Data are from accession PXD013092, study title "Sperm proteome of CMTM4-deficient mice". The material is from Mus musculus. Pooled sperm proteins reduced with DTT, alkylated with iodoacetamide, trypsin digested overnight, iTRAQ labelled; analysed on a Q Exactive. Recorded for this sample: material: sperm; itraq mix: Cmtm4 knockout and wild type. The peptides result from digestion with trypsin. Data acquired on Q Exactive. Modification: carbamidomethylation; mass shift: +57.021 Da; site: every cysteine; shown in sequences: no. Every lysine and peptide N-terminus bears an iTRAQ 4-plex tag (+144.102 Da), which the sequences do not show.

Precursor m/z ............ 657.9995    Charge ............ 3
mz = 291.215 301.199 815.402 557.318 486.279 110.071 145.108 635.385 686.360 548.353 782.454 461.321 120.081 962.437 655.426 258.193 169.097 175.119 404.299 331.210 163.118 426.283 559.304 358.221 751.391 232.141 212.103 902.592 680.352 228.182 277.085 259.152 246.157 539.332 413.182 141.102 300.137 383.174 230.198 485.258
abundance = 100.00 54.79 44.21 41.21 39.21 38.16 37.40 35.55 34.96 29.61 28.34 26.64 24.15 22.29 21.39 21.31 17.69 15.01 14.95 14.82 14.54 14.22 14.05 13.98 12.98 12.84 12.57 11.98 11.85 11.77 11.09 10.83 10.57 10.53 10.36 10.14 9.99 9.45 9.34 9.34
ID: NVQAEEM[Oxidation]VEFSSGLK (confidence 0.99)
Precursor mass error: -4.9 ppm
Backbone bonds with an ion: 13 of 14
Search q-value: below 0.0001
From protein: ATP synthase F(1) complex subunit alpha, mitochondrial (Atp5f1a, Q03265)
Residues: 89-103
Taxon: Mus musculus
Precursor neutral mass: 1970.977 Da
Explained peaks: {"imm(F)": 120.081, "tag ion": 145.108, "b1": 259.152, "internal EM[Oxidation]": 277.085, "y1": 291.215, "b2": 358.221, "y2": 404.299, "y3": 461.321, "b3": 486.279, "y4": 548.353, "b4": 557.318, "y5": 635.385, "b5": 686.360, "y6": 782.454, "b6": 815.402, "b7": 962.437}